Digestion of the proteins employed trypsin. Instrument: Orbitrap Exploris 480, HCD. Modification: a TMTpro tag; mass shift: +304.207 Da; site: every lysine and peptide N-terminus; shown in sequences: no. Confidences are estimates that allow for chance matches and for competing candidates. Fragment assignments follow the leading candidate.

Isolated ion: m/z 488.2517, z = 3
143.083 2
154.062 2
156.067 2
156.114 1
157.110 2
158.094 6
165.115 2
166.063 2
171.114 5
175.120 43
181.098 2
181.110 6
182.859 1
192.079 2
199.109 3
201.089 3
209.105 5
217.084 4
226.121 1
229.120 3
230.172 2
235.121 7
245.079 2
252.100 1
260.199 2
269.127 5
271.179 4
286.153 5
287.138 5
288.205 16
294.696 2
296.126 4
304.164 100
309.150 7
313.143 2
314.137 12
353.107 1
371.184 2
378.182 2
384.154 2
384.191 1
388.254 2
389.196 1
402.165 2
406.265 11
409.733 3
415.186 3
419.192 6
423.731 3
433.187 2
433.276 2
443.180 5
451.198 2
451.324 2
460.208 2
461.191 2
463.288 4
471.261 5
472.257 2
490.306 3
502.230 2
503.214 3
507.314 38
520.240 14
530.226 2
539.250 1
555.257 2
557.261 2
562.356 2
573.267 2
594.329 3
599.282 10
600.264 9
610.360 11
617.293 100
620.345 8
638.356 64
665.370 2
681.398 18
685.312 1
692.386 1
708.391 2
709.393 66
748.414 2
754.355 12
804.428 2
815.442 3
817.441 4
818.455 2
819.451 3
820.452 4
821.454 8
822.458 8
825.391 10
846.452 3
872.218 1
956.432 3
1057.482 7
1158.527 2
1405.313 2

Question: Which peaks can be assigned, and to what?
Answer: 175.120 (y1 +R), 304.164 (y2 +E), 419.192 (y3 +D), 520.240 (y4 +T), 617.293 (y5 +P), 309.150 (y5++), 754.355 (y6 +H), 825.391 (y7 +A), 956.432 (y8 +M), 1057.482 (y9 +T), 406.265 (b1 +T), 507.314 (b2 +T), 638.356 (b3 +M), 709.393 (b4 +A), 846.452 (b5 +H), 423.731 (b5++), 472.257 (b6++ +P), 157.110 (y1-H2O), 158.094 (y1-NH3), 286.153 (y2-H2O), 287.138 (y2-NH3), 402.165 (y3-NH3), 502.230 (y4-H2O), 503.214 (y4-NH3), 599.282 (y5-H2O), 600.264 (y5-NH3), 620.345 (b3-H2O), 610.360 (a3), 681.398 (a4), 818.455 (a5), 171.114 (PT-CO internal), 181.098 (PT-H2O internal), 181.110 (AH-CO internal), 199.109 (PT internal), 209.105 (AH internal), 217.084 (TD internal), 235.121 (HP internal), 245.079 (DE internal), 296.126 (PTD-H2O internal), 314.137 (PTD internal), 443.180 (PTDE internal), 451.198 (HPTD internal)

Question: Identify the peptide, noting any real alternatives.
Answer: TTMAHPTDER - very strong

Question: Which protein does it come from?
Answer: A-kinase anchor protein SPHKAP (Sphkap, Q6NSW3), residues 687 to 696.

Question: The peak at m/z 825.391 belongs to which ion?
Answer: At m/z 825.391 the ion is y7, which denotes the last 7 residues (AHPTDER), charge 1+.

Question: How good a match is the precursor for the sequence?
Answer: Taking 488.2475 as the calculated m/z, the error equals +8.6 ppm.

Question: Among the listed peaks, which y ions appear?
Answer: y1, y2, y3, y4, y5, y6, y7, y8 and y9.